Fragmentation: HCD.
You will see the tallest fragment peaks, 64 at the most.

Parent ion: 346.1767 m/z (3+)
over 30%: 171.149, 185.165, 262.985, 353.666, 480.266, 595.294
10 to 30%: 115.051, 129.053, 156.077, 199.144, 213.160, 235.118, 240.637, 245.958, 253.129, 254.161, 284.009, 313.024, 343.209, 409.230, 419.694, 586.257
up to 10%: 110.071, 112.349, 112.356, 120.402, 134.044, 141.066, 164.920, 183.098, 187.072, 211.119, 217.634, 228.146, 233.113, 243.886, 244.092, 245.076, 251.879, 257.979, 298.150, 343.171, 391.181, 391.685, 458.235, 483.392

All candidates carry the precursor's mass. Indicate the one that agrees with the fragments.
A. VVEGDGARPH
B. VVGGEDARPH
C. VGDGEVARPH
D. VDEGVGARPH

Option B: VVGGEDARPH.

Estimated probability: 99%
Matched peaks:
ion	m/z
a2	171.149
y4	480.266
y5	595.294
y6-H2O++	353.666
y8++	419.694
y4++	240.637
internal GG	115.051
y1	156.077
y2	253.129
y2-H2O	235.118
b2	199.144
y3	409.230
internal RP	254.161
immonium H	110.071
internal GE	187.072
y7++	391.181
internal DAR	343.171
y5++	298.150
internal GGE	244.092
internal AR	228.146
internal ED	245.076